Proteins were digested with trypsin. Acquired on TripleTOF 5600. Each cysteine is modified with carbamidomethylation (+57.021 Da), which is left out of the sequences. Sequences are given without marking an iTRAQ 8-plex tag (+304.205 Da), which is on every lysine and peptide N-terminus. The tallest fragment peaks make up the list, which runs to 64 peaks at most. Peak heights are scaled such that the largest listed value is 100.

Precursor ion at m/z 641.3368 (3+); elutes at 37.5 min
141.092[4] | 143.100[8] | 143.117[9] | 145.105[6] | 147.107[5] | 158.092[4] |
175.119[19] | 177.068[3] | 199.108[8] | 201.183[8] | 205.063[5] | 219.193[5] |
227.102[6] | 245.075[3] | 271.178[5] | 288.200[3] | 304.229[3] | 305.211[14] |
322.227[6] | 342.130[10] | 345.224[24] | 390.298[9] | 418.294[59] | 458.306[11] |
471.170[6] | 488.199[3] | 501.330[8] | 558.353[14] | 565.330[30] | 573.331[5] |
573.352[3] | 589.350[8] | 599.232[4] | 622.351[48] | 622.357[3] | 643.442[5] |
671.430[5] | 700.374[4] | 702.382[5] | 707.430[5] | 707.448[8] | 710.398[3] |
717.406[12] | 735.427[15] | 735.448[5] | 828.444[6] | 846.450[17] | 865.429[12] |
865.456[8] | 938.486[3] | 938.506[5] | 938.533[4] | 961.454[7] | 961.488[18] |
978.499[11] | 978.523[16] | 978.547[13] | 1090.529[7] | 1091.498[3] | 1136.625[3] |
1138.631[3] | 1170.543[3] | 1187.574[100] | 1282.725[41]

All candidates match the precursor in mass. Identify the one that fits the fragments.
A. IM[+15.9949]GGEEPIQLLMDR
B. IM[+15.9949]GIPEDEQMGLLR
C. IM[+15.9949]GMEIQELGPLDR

Select B (IM[+15.9949]GIPEDEQMGLLR). Matches among the b and y ions: 4 for A, 13 for B and 4 for C.

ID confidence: high, 99%
Interpreted peaks: 175.119: y1 | 288.200: y2 | 458.306: y4 | 589.350: y5 | 717.406: y6 | 846.450: y7 | 961.488: y8 | 1090.529: y9 | 1187.574: y10 | 418.294: b1 | 565.330: b2 | 622.351: b3 | 735.448: b4 | 158.092: y1-NH3 | 271.178: y2-NH3 | 700.374: y6-NH3 | 828.444: y7-H2O | 1170.543: y10-NH3 | 501.330: b2-CH4SO | 558.353: b3-CH4SO | 390.298: a1 | 177.068: internal M[+15.9949]G-CO | 199.108: internal PE-CO | 205.063: internal M[+15.9949]G | 227.102: internal PE | 245.075: internal ED | 342.130: internal PED | 471.170: internal PEDE | 599.232: internal PEDEQ | 305.211: cleaved tag